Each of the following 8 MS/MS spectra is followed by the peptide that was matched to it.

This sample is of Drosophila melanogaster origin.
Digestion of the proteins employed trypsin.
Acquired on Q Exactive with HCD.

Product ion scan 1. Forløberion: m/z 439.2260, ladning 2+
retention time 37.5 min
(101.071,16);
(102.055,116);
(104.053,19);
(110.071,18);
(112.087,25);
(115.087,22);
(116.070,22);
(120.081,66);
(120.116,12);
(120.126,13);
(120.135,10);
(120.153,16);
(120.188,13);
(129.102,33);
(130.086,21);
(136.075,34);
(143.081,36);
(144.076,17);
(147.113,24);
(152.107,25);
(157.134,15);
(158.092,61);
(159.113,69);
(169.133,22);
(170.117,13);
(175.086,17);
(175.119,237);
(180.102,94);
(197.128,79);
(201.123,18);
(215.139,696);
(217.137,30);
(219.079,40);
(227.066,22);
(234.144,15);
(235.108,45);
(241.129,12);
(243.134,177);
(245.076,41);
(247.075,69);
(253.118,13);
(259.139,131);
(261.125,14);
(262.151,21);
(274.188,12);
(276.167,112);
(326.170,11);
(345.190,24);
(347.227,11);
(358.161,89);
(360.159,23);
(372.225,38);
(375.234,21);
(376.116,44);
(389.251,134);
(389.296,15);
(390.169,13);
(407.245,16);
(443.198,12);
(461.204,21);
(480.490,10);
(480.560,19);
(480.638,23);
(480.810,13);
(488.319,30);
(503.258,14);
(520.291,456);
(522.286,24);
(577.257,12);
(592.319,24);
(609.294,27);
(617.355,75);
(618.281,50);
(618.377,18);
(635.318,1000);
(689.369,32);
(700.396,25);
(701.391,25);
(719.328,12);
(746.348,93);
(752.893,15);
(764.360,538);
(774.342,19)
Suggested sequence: LEDMITR, high, 99%
Molecular formula: C36H64N10O13S
Theoretical neutral mass: 876.4375 Da
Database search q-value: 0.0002
Assigned peaks: [(102.055, "E immonium"), (104.053, "M immonium"), (112.087, "R-NH3 immonium"), (158.092, "y1-NH3"), (175.119, "y1"), (215.139, "a2"), (219.079, "int(DM-CO)"), (227.066, "int(ED-H2O)"), (243.134, "b2"), (245.076, "int(ED)"), (247.075, "int(DM)"), (259.139, "y2-NH3"), (276.167, "y2"), (358.161, "b3"), (360.159, "int(DMI)"), (372.225, "y3-NH3"), (376.116, "int(EDM)"), (389.251, "y3"), (461.204, "int(DMIT)"), (520.291, "y4"), (635.318, "y5"), (746.348, "y6-H2O"), (764.360, "y6")]

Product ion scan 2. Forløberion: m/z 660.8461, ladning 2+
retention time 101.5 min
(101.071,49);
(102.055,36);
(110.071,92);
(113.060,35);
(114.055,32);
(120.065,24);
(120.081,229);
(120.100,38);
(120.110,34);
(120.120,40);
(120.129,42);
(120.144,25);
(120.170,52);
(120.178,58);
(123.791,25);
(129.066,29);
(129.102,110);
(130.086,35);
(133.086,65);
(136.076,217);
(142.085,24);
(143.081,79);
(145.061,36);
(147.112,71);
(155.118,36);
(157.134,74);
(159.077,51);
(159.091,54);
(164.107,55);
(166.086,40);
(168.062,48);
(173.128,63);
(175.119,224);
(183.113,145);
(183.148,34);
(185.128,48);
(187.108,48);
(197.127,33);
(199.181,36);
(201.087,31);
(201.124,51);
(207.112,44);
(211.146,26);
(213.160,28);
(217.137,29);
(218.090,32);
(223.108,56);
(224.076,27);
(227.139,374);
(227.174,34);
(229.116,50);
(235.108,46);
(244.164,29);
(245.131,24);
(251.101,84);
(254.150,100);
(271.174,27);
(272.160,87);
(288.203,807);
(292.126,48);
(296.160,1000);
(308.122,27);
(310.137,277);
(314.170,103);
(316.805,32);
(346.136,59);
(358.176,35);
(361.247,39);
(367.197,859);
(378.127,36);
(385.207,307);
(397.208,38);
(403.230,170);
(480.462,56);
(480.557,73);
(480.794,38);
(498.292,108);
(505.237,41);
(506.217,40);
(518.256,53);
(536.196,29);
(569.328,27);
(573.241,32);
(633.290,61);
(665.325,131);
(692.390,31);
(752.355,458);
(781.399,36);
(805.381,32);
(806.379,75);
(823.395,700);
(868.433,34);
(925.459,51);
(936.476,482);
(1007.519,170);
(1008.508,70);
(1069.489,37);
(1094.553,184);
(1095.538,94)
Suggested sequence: (ac)-ALSALASFDDLR, high, 99%
Molecular formula: C58H93N15O20
Theoretical neutral mass: 1319.6721 Da
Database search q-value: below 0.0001
Assigned peaks: [(114.055, "b1"), (120.081, "F immonium"), (157.134, "int(AL-CO)"), (159.077, "int(SA)"), (173.128, "int(LS-CO)"), (175.119, "y1"), (183.113, "int(LS-H2O)"), (185.128, "int(AL)"), (201.124, "int(LS)"), (207.112, "int(SF-CO)"), (227.139, "b2"), (229.116, "int(DL)"), (235.108, "int(SF)"), (254.150, "int(LSA-H2O)"), (271.174, "y2-NH3"), (272.160, "int(LSA)"), (288.203, "y2"), (296.160, "b3-H2O"), (314.170, "b3"), (367.197, "b4-H2O"), (378.127, "int(FDD)"), (385.207, "b4"), (403.230, "y3"), (498.292, "b5"), (518.256, "y4"), (569.328, "b6"), (665.325, "y5"), (752.355, "y6"), (805.381, "y7-H2O"), (823.395, "y7"), (936.476, "y8"), (1007.519, "y9"), (1094.553, "y10")]

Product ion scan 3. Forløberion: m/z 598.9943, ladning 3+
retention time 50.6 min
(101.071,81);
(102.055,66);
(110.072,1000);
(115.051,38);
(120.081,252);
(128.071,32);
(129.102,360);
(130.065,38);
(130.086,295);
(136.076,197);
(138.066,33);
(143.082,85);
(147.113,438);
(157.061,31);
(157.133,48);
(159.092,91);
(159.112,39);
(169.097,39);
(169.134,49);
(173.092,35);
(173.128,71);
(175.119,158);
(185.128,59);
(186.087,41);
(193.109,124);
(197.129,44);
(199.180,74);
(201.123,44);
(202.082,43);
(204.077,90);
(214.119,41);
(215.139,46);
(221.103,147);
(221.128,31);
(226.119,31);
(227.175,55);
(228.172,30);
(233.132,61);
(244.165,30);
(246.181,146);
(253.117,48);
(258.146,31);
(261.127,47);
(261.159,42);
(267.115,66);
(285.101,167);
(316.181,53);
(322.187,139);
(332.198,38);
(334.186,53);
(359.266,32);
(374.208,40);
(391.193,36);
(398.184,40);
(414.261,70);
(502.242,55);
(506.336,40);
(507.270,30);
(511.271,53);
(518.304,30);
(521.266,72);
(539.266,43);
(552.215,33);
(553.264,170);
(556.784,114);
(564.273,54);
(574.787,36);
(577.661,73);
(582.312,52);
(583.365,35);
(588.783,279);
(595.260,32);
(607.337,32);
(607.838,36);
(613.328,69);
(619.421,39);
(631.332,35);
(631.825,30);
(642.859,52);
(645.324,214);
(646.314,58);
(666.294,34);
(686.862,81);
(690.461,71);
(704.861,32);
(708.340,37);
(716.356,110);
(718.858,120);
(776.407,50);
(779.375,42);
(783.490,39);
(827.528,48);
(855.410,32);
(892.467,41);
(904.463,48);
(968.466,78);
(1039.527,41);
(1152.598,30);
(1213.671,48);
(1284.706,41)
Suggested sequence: HM(ox)LLASGGGQHAIFLVK, high, 99%
Molecular formula: C81H131N23O21S
Theoretical neutral mass: 1793.9611 Da
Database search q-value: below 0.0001
Assigned peaks: [(101.071, "Q immonium"), (110.072, "H immonium"), (115.051, "int(GG)"), (120.081, "F immonium"), (129.102, "y1-H2O"), (130.086, "y1-NH3"), (147.113, "y1"), (157.133, "int(LA-CO)"), (185.128, "int(LA)"), (186.087, "int(GQ)"), (199.180, "int(LL-CO)"), (202.082, "int(SGG)"), (221.103, "b2-CH4SO"), (227.175, "int(LL)"), (228.172, "y2-H2O"), (233.132, "int(M(ox)L-CO)"), (246.181, "y2"), (261.127, "int(M(ox)L)"), (261.159, "int(IF)"), (285.101, "b2"), (322.187, "int(HAI)"), (332.198, "int(AIF)"), (334.186, "b3-CH4SO"), (359.266, "y3"), (398.184, "b3"), (414.261, "y7++"), (506.336, "y4"), (511.271, "b4"), (553.264, "b11++"), (577.661, "p-CH4SO+++"), (582.312, "b5"), (588.783, "b12++"), (607.337, "y12++"), (607.838, "y12++ isotope"), (619.421, "y5"), (642.859, "y13++"), (645.324, "b13++"), (690.461, "y6"), (718.858, "b14++"), (776.407, "b9-CH4SO"), (904.463, "b10-CH4SO"), (968.466, "b10"), (1213.671, "y12"), (1284.706, "y13")]

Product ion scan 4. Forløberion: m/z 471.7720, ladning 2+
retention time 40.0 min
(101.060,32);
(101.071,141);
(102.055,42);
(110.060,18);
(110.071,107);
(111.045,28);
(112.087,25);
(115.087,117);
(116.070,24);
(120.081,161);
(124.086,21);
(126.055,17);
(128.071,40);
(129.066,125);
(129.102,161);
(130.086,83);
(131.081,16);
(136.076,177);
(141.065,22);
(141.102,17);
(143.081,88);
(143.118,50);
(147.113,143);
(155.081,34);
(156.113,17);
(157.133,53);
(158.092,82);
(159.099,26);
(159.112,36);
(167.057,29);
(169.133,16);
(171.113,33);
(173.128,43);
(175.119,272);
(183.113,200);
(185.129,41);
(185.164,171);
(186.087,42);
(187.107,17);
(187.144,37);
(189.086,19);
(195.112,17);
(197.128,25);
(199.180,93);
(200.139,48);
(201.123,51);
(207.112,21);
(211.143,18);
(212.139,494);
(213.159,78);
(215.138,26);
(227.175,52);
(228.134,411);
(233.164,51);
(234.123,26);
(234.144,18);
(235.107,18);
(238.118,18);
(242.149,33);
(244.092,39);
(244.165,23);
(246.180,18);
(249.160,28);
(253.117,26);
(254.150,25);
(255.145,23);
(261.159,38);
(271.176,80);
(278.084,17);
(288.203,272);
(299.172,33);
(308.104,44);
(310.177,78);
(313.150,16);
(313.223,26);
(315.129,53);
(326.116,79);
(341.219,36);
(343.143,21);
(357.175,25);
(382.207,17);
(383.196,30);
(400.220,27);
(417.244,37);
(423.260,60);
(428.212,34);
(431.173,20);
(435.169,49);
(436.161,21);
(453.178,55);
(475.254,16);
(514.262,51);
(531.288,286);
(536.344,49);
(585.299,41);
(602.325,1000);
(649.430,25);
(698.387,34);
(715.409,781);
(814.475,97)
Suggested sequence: GAVLANELR, high, 99%
Molecular formula: C40H71N13O13
Theoretical neutral mass: 941.5294 Da
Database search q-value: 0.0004
Assigned peaks: [(101.071, "a2"), (102.055, "E immonium"), (112.087, "R-NH3 immonium"), (129.066, "b2"), (143.118, "int(AV-CO)"), (157.133, "int(LA-CO)"), (158.092, "y1-NH3"), (171.113, "int(AV)"), (175.119, "y1"), (185.129, "int(LA)"), (185.164, "int(VL-CO)"), (186.087, "int(AN)"), (200.139, "a3"), (213.159, "int(VL)"), (228.134, "b3"), (244.092, "int(NE)"), (271.176, "y2-NH3"), (288.203, "y2"), (299.172, "int(LAN)"), (313.223, "a4"), (315.129, "int(ANE)"), (341.219, "b4"), (357.175, "int(NEL)"), (400.220, "y3-NH3"), (417.244, "y3"), (428.212, "int(LANE)"), (514.262, "y4-NH3"), (531.288, "y4"), (585.299, "y5-NH3"), (602.325, "y5"), (698.387, "y6-NH3"), (715.409, "y6"), (814.475, "y7")]

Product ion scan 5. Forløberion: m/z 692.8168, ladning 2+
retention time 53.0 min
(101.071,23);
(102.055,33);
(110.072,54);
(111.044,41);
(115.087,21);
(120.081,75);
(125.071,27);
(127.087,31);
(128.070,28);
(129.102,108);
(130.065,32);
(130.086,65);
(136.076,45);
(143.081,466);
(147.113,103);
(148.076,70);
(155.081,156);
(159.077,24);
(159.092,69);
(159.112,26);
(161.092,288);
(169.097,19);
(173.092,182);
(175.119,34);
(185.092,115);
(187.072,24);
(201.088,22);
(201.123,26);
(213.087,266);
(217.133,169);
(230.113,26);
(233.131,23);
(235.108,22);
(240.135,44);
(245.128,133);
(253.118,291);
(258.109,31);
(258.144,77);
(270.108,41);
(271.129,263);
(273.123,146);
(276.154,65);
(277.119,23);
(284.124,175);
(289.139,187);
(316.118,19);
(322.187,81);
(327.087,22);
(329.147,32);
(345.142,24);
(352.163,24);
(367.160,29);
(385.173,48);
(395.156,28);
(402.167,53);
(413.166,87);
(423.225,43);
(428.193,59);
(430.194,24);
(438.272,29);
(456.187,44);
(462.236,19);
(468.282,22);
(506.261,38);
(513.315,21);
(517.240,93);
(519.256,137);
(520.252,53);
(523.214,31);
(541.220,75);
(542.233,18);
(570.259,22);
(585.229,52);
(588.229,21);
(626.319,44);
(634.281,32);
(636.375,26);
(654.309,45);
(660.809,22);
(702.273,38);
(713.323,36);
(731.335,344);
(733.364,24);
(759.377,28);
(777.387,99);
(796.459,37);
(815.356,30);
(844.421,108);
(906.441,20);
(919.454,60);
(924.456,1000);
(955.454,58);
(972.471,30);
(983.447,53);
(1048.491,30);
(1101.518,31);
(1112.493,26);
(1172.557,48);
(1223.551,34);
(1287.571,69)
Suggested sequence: PDAEQLPDGWEK, fairly high, 90%
Molecular formula: C61H89N15O22
Theoretical neutral mass: 1383.6307 Da
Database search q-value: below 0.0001
Assigned peaks: [(101.071, "Q immonium"), (102.055, "E immonium"), (129.102, "y1-H2O"), (130.086, "y1-NH3"), (147.113, "y1"), (159.092, "W immonium"), (185.092, "a2"), (213.087, "b2"), (258.144, "y2-H2O"), (270.108, "int(PDG)"), (276.154, "y2"), (284.124, "b3"), (329.147, "int(AEQ)"), (385.173, "a4"), (395.156, "b4-H2O"), (413.166, "b4"), (456.187, "int(PDGW)"), (462.236, "y3"), (519.256, "y4"), (523.214, "b5-H2O"), (541.220, "b5"), (585.229, "int(PDGWE)"), (634.281, "y5"), (654.309, "b6"), (713.323, "y6-H2O"), (731.335, "y6"), (844.421, "y7"), (955.454, "y8-NH3"), (972.471, "y8"), (1101.518, "y9"), (1172.557, "y10"), (1287.571, "y11")]

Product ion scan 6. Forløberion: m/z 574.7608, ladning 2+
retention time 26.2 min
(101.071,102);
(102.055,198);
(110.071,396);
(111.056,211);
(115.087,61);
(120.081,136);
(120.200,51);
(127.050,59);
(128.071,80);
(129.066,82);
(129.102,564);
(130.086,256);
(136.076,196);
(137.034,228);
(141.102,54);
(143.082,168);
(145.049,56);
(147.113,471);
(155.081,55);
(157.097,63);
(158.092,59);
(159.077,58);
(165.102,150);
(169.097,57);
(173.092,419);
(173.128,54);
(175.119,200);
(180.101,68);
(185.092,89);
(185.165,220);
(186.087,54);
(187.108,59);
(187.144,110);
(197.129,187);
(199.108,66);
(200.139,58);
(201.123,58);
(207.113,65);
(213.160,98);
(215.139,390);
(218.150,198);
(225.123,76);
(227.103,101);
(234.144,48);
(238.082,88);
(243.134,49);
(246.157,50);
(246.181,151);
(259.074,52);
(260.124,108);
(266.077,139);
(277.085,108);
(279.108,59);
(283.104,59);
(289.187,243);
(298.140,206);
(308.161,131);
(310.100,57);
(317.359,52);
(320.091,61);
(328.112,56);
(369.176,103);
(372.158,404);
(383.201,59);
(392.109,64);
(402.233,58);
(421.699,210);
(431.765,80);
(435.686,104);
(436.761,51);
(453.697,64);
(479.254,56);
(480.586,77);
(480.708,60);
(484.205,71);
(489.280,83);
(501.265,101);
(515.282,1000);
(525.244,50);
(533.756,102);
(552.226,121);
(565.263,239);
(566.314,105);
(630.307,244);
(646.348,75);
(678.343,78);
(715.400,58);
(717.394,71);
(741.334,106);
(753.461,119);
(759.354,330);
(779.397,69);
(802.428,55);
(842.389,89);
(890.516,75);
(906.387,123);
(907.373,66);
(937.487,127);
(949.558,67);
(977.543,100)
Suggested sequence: ELM(ox)EDPEAAK, high, 99%
Molecular formula: C47H77N11O20S
Theoretical neutral mass: 1147.5067 Da
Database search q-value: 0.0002
Assigned peaks: [(102.055, "a1"), (129.102, "y1-H2O"), (130.086, "y1-NH3"), (147.113, "y1"), (200.139, "y2-H2O"), (201.123, "y2-NH3"), (215.139, "a2"), (218.150, "y2"), (225.123, "b2-H2O"), (243.134, "b2"), (289.187, "y3"), (298.140, "int(PEA)"), (369.176, "int(PEAA)"), (372.158, "b3-H2O"), (392.109, "int(M(ox)ED)"), (421.699, "y8-CH4SO++"), (453.697, "y8++"), (515.282, "y5"), (630.307, "y6"), (741.334, "y7-H2O"), (759.354, "y7"), (842.389, "y8-CH4SO"), (906.387, "y8")]

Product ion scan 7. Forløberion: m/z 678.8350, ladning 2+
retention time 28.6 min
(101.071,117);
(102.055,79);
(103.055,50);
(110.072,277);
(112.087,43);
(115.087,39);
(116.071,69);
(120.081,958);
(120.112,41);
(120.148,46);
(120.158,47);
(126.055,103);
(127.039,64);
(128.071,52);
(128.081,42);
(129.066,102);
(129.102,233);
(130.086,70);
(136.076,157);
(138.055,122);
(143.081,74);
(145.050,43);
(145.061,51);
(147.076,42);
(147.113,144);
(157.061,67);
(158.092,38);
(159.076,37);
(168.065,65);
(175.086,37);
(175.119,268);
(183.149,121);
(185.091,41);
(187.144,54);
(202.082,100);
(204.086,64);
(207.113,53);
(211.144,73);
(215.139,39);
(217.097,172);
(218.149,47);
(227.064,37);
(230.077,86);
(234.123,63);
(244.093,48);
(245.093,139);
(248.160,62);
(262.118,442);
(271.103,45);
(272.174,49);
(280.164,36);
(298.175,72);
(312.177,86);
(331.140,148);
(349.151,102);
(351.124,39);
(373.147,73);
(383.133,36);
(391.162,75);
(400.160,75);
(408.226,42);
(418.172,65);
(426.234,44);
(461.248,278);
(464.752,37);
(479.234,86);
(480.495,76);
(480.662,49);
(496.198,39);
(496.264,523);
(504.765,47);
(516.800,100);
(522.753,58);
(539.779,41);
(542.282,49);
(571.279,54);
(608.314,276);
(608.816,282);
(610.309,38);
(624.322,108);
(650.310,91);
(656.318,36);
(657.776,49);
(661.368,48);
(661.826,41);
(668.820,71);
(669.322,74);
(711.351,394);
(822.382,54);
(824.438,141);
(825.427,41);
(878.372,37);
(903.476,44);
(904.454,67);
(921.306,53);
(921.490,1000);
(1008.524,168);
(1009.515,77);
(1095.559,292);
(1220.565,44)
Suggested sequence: FNSSPLSQPSHR, high, 99%
Molecular formula: C58H89N19O19
Theoretical neutral mass: 1355.6582 Da
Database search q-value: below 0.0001
Assigned peaks: [(101.071, "Q immonium"), (110.072, "H immonium"), (112.087, "R-NH3 immonium"), (120.081, "F immonium"), (158.092, "y1-NH3"), (175.119, "y1"), (183.149, "int(PL-CO)"), (185.091, "int(SP)"), (202.082, "int(NS)"), (211.144, "int(PL)"), (234.123, "a2"), (245.093, "b2-NH3"), (262.118, "b2"), (280.164, "int(SPL-H2O)"), (298.175, "int(SPL)"), (312.177, "y2"), (331.140, "b3-H2O"), (349.151, "b3"), (418.172, "b4-H2O"), (426.234, "int(PLSQ)"), (461.248, "y8++"), (479.234, "y4-NH3"), (496.264, "y4"), (504.765, "y9++"), (624.322, "y5"), (711.351, "y6"), (824.438, "y7"), (903.476, "y8-H2O"), (921.490, "y8"), (1008.524, "y9"), (1095.559, "y10")]

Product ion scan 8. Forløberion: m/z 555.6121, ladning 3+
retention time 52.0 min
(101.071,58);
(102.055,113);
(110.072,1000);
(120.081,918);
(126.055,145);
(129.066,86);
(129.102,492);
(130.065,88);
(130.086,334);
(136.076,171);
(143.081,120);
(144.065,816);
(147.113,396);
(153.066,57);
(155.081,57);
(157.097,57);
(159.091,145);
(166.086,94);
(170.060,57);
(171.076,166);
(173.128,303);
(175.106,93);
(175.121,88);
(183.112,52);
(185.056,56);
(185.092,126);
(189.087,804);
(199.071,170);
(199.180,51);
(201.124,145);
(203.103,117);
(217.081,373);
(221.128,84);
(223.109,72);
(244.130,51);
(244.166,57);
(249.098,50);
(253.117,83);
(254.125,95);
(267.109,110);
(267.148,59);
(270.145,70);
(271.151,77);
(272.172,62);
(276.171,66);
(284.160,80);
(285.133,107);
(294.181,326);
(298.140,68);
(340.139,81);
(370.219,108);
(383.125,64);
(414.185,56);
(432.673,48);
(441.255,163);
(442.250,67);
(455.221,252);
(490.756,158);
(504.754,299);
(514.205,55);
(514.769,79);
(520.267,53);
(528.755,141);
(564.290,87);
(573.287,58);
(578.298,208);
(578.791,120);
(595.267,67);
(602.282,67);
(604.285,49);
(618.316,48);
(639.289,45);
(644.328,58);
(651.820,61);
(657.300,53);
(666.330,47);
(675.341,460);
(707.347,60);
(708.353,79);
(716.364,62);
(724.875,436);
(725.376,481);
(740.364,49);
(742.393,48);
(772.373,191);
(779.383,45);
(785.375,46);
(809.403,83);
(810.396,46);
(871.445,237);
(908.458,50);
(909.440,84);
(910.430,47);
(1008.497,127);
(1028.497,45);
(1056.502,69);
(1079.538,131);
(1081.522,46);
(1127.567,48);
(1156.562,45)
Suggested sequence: DTVNRPGFAEHFFK, high, 99%
Molecular formula: C77H109N21O21
Theoretical neutral mass: 1663.8107 Da
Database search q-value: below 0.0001
Assigned peaks: [(102.055, "E immonium"), (110.072, "H immonium"), (120.081, "F immonium"), (129.102, "y1-H2O"), (130.086, "y1-NH3"), (147.113, "y1"), (155.081, "int(PG)"), (173.128, "int(TV-CO)"), (183.112, "int(TV-H2O)"), (189.087, "a2"), (199.071, "b2-H2O"), (201.124, "int(TV)"), (217.081, "b2"), (221.128, "y3++"), (249.098, "int(EH-H2O)"), (267.109, "int(EH)"), (271.151, "int(NR)"), (276.171, "y2-H2O"), (285.133, "b5-NH3++"), (294.181, "y2"), (298.140, "b3-H2O"), (370.219, "int(VNR)"), (441.255, "y3"), (578.298, "y4"), (604.285, "b11-NH3++"), (618.316, "y10++"), (639.289, "int(PGFAEH)"), (666.330, "b6-NH3"), (675.341, "y11++"), (707.347, "y5"), (716.364, "y12-NH3++"), (724.875, "y12++"), (725.376, "y12++ isotope"), (740.364, "b7"), (1079.538, "y9")]